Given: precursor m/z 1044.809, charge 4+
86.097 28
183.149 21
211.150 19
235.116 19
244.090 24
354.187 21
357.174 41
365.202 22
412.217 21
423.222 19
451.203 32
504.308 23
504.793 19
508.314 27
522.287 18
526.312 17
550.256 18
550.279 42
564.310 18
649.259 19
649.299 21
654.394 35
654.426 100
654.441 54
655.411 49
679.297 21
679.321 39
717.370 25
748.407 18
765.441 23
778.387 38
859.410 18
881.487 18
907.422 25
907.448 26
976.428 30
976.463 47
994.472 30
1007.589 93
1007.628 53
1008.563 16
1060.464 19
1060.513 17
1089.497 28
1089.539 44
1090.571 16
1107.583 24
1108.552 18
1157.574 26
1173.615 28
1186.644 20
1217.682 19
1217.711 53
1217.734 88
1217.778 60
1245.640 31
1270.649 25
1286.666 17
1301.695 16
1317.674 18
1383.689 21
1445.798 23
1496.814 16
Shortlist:
#1 NAQHVEVESIPLPDMPHAPSNILIQDIPLPGAQPPSILK [90%]
Mods: none
Chemical formula: C188H303N49O56S
Explained intensity: 40%
Backbone bonds with an ion: 12 of 38
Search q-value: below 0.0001
Observed mass: 4175.207 Da
Residues the ladder does not order: N1-H4, I10-L12, P13-L23, I24-I27, P28-L29, P30-G31, A32-Q33, P34-K39
Annotated peaks: 654.426 y6; 1007.589 y10; 504.308 y10++; 1217.734 y12; 451.203 b4; 550.279 b5; 679.321 b6; 778.387 b7; 907.422 b8; 994.472 b9; 1317.674 b12; 1245.640 b23++; 1108.552 b31+++; 765.441 y7-NH3; 976.463 b9-H2O; 1089.539 b10-H2O; 508.314 internal PPSIL; 86.097 immonium L/I

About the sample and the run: The sample was taken from Homo sapiens. The sample: material: induced pluripotent stem cells; strain: 32R1-P32. The protein sample was treated with trypsin for digestion. Source instrument: TripleTOF 5600.